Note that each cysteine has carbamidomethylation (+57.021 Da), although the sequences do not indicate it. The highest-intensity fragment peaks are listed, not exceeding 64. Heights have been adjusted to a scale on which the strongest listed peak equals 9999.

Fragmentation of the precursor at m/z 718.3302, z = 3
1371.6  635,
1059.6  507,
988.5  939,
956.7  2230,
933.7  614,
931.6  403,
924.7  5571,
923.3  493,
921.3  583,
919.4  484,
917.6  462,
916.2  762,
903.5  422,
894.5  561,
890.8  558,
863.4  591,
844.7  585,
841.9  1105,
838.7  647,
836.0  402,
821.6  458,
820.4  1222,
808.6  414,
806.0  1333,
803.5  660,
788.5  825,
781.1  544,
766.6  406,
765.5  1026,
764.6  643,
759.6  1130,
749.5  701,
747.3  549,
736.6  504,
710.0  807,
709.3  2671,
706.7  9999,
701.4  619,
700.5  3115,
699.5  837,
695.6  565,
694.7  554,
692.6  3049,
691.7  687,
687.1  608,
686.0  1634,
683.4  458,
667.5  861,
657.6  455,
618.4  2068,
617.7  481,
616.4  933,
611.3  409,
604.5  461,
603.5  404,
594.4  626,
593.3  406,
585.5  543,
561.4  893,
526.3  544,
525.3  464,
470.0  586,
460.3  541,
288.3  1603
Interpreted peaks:
288.3	y2 +IR
460.3	y4 +GD
561.4	y5 +T
618.4	y6 +G
765.5	y7 +F
894.5	y8 +E
749.5	y13^2+
806.0	y14^2+ +I
933.7	b17^2+
525.3	b5-H2O
526.3	b5-NH3
686.0	b12-H2O^2+
759.6	b13-H2O^2+
924.7	b17-H2O^2+
956.7	y17^2+ or b8
766.6	y7 isotope
Match: QLADDIYHSSEEFGTGDIR, near certain, 99%
PTMs: none | Formula: C92H137N25O35 | Intensity explained: 32% | From protein: MYND-type domain-containing protein (CGI_10014058, K1PK64) | Residues: 193-211 | Taxon: Magallana gigas | Neutral mass: 2151.969 Da

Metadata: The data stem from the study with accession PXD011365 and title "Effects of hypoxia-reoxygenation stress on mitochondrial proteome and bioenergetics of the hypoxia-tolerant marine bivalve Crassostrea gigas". The sample comes from Magallana gigas. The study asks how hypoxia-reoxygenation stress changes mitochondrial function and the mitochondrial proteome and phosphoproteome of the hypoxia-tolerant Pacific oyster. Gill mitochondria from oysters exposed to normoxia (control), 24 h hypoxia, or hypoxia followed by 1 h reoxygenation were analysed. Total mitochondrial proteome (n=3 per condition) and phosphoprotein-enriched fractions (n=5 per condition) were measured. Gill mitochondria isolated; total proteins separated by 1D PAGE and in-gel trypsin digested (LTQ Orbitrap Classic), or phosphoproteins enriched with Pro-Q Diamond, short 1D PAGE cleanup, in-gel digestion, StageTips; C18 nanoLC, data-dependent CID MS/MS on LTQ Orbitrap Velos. The proteins underwent trypsin digestion. The fragment scans are low resolution (about ±0.5 m/z).